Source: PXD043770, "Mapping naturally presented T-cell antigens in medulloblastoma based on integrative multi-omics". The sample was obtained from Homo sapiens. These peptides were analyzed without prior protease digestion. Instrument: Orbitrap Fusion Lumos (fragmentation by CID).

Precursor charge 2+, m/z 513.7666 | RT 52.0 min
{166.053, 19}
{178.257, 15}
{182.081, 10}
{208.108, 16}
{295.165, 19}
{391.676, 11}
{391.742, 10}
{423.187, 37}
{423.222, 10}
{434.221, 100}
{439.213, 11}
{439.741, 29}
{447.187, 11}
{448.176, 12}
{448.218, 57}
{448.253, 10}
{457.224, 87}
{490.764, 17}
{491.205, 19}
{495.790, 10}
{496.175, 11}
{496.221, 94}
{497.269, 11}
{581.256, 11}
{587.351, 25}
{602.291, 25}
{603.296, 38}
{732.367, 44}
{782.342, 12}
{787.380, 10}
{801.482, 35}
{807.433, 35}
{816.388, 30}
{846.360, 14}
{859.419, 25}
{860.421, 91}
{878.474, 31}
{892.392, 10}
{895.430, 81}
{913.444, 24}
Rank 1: LPSRDYYL
Match confidence: high
Elemental formula: C48H71N11O14; Error: +0.4 ppm; Bond coverage: 4 of 7; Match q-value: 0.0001
Marked peaks:
295.165 → y2+
816.388 → y6+
913.444 → y7+
457.224 → y7++
732.367 → b6+
895.430 → b7+
448.218 → b7++
439.213 → b7-H2O++
782.342 → int(PSRDYY)